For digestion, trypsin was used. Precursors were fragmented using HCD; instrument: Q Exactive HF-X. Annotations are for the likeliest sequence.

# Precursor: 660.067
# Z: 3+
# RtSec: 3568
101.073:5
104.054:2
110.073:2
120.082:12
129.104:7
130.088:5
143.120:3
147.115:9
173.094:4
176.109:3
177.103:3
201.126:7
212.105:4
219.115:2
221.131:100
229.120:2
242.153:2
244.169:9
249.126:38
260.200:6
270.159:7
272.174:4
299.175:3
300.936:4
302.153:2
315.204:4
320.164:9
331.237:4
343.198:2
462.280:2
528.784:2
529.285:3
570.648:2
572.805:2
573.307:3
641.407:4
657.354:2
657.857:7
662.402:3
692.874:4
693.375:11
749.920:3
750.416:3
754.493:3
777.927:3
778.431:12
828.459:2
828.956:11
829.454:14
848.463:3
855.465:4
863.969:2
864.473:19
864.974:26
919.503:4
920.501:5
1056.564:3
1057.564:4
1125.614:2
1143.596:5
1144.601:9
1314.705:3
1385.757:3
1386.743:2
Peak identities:
101.073 immonium Q
129.104 y1-H2O
130.088 y1-NH3
147.115 y1
244.169 y2
641.407 y6
754.493 y7
Candidate: IKLGLDLAN(deam)GEVLQAVVPK
P(correct): 60%
Other contenders: something unlisted (40%)